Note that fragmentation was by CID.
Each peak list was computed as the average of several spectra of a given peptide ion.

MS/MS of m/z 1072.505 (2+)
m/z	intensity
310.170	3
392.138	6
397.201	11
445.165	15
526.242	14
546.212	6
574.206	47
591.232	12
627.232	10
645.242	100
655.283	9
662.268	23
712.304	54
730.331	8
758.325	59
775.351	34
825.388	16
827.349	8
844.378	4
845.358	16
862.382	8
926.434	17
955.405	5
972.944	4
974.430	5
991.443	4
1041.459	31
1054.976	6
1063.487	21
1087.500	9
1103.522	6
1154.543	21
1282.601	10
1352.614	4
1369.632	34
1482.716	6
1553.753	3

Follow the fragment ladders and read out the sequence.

Precursor m/z 1072.505 at 2+ works out to 2142.995 Da neutral mass.

y-ion ladder, read starting at the C-terminus, from H2O plus a proton (19.018):
y2 310.170: +291.152 = a gap (could be K + Y, in either order)
y3 397.201: +87.031 = S
y4 526.242: +129.041 = E
y5 655.283: +129.041 = E
y6 712.304: +57.021 = G
y7 825.388: +113.084 = L/I
y8 926.434: +101.046 = T
y9 1041.459: +115.025 = D
y10 1154.543: +113.084 = L/I
y11 1282.601: +128.058 = Q
y12 1369.632: +87.031 = S
y13 1482.716: +113.084 = L/I
y14 1553.753: +71.037 = A
The gap from the last y ion to the whole peptide (MH+) is 590.25, which corresponds to a stretch of undetermined residues

Reading the b ions from the N-terminus, with a proton (1.007) as the start:
b(n) 591.232: +590.225 = a stretch of undetermined residues
b(n) 662.268: +71.036 = A
b(n) 775.351: +113.083 = L/I
b(n) 862.382: +87.031 = S
b(n) 1103.522: +241.140 = a gap (could be L/I + Q, in either order)

So far the sequence reads {590.225}ALSQLDTLGEES{291.152}, with masses in place of the unread parts. Leu and Ile weigh the same, so both are written L.

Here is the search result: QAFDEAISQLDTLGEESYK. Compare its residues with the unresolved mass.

QAFDE accounts for the 590.225 gap (calc. 590.234).
YK accounts for the 291.152 gap (calc. 291.158).
The peptide's calculated mass is 2142.996 Da.

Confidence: 0.99
Fragment assignments: y2 at 310.170 | FDE internal at 392.138 | y3 at 397.201 | b4-NH3 at 445.165 | y4 at 526.242 | b5-NH3 at 574.206 | b5 at 591.232 | b6-NH3 at 645.242 | y5 at 655.283 | b6 at 662.268 | y6 at 712.304 | b7-NH3 at 758.325 | b7 at 775.351 | y7 at 825.388 | b8-H2O at 844.378 | b8-NH3 at 845.358 | b8 at 862.382 | y8 at 926.434 | y17^2 at 972.944 | y9 at 1041.459 | parent-H2O^2 at 1063.487 | b10 at 1103.522 | y10 at 1154.543 | y11 at 1282.601 | y12-NH3 at 1352.614 | y12 at 1369.632 | y13 at 1482.716 | y14 at 1553.753